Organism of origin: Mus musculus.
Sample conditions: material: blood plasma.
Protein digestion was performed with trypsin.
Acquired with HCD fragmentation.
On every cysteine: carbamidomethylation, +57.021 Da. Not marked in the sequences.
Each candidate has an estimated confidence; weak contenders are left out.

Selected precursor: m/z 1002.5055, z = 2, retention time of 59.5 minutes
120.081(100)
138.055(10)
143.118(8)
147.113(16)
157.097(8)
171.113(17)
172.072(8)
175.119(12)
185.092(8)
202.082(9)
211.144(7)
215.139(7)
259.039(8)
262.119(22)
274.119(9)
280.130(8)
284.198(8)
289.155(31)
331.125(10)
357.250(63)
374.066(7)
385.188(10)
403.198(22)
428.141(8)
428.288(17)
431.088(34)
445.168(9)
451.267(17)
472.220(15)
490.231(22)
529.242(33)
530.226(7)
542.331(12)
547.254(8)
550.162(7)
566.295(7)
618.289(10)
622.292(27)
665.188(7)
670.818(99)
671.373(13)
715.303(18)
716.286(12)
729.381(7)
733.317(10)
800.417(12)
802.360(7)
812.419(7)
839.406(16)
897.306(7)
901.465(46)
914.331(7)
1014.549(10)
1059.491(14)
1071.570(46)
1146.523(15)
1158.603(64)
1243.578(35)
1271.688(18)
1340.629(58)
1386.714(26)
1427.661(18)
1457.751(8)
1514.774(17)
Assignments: {"y1": 147.113, "y3": 357.250, "y4": 428.288, "y5": 542.331, "y6": 671.373, "y7": 800.417, "y8": 901.465, "y9": 1014.549, "y10": 1071.570, "y11": 1158.603, "y12": 1271.688, "y13": 1386.714, "y14": 1457.751, "y14++": 729.381, "y15": 1514.774, "b2": 289.155, "b3": 403.198, "b4": 490.231, "b5": 547.254, "b6": 618.289, "b7": 733.317, "b3-H2O": 385.188, "b4-H2O": 472.220, "b5-H2O": 529.242, "b5-NH3": 530.226, "b7-H2O": 715.303, "b7-NH3": 716.286, "internal GI-CO": 143.118, "internal GI": 171.113, "internal NS": 202.082, "internal PL": 211.144, "internal IT": 215.139, "internal FN": 262.119, "internal SGAD": 331.125, "imm F": 120.081}
Putative peptide: (+27.99)-IFNSGADLSGITEENAPLK
Probability: 0.45
Other candidates: nothing close